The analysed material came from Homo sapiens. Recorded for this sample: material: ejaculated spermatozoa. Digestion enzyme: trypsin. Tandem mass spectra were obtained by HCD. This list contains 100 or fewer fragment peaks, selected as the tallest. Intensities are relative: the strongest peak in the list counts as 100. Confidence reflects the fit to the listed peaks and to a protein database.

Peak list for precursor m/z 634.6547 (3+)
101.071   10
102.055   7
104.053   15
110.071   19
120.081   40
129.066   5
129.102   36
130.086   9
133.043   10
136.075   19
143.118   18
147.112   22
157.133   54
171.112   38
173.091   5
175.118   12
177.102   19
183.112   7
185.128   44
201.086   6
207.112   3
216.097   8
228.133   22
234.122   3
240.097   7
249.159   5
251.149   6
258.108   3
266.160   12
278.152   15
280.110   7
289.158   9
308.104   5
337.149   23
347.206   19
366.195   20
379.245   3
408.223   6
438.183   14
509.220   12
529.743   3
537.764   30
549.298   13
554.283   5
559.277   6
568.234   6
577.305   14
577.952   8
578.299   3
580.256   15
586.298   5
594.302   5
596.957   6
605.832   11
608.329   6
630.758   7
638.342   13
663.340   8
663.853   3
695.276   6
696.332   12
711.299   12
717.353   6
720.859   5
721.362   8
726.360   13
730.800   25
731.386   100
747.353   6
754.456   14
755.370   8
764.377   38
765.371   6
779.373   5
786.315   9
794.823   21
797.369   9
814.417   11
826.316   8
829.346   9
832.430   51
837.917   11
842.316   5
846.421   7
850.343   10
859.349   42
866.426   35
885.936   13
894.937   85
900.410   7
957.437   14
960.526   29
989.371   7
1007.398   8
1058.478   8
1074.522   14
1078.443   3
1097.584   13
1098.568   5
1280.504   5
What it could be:
  LGGFSDDLHKTPGPAAYR [secure]
Formula: C85H128N24O26; Theoretical neutral mass: 1900.9432 Da; Mass error: -0.5 ppm; Cleavages seen: 12 of 17; Protein match: Ciliary microtubule associated protein 1A (CIMAP1A, Q96PU9); Protein's organism: Homo sapiens; Neutral mass: 1900.942 Da; Order not shown by the fragments: P12-G13, P14-Y17
Ions assigned:
175.118: y1
577.305: y5
289.158: y5++
731.386: y7
366.195: y7++
832.430: y8
960.526: y9
1097.584: y10
549.298: y10++
605.832: y11++
720.859: y13++
764.377: y14++
837.917: y15++
866.426: y16++
577.952: y16+++
894.937: y17++
596.957: y17+++
171.112: b2
228.133: b3
586.298: b11++
663.340: b13++
814.417: y8-H2O
755.370: y14-H2O++
885.936: y17-H2O++
143.118: a2
251.149: int(LH)
266.160: int(HK)
379.245: int(LHK)
110.071: imm(H)
120.081: imm(F)
136.075: imm(Y)
721.362: y13++ iso1